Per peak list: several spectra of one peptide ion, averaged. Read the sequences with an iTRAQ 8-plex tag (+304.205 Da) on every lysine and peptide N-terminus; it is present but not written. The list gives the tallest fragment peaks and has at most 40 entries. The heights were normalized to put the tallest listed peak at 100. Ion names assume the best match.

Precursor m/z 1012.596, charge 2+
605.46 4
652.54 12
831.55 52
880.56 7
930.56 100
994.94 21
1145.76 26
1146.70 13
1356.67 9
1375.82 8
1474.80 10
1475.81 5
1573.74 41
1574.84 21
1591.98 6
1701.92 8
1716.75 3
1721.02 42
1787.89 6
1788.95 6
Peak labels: {"b5": 831.55, "b6": 930.56, "b8": 1145.76, "b8 isotope": 1146.70, "b10-NH3": 1356.67, "b11": 1474.80, "b11 isotope": 1475.81, "b12": 1573.74, "b12 isotope": 1574.84}
Suggested sequence: GLENLVSQIDTVK
Probability: 90%
Cleavages seen: 5 of 12 | Source protein: Stress-response A/B barrel domain-containing protein At5g22580 (At5g22580, Q9FK81) | Order taken from the database: G1-L5, S7-Q8, I9-T11

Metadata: Sampled organism(s): Arabidopsis thaliana. MS/MS fragmentation: CID. The fragment scans are low resolution (about ±0.5 m/z).